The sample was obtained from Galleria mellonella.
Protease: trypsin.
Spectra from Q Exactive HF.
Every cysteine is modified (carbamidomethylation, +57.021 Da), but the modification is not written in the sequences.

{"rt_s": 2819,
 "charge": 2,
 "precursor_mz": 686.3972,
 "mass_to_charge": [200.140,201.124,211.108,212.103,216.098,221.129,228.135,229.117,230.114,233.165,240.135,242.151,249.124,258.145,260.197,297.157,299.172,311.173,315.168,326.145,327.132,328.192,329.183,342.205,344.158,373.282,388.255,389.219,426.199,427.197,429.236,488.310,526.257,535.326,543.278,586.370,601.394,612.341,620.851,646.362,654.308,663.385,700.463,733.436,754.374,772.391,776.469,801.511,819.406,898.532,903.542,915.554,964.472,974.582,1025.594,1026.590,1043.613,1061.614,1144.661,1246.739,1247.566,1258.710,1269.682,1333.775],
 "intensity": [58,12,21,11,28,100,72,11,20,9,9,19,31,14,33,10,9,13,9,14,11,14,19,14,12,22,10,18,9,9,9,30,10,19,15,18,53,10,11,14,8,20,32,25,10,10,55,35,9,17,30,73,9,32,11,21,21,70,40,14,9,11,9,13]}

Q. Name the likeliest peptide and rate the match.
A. INTQNTVLDILK - very high

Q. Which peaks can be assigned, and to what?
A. y8 915.554, b2 228.135, a2 200.140, y5 601.394, y10 1144.661, y7 801.511, y2 260.197, y6 700.463, y4 488.310, internal NT 216.098, y3 373.282, b2-NH3 211.108, y9 1043.613, y9-NH3 1026.590, internal TQ 230.114, b3 329.183, y8-NH3 898.532, internal NTQ-H2O 326.145, internal LDI 342.205, b3-H2O 311.173, internal TV 201.124, internal NTQ 344.158, y9-H2O 1025.594, internal TQ-H2O 212.103, y11-H2O++ 620.851, internal LD 229.117, y11 1258.710, internal NTV-H2O 297.157, b7-NH3 754.374, internal NTV 315.168, internal TVLD 429.236

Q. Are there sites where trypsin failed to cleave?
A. No site was missed.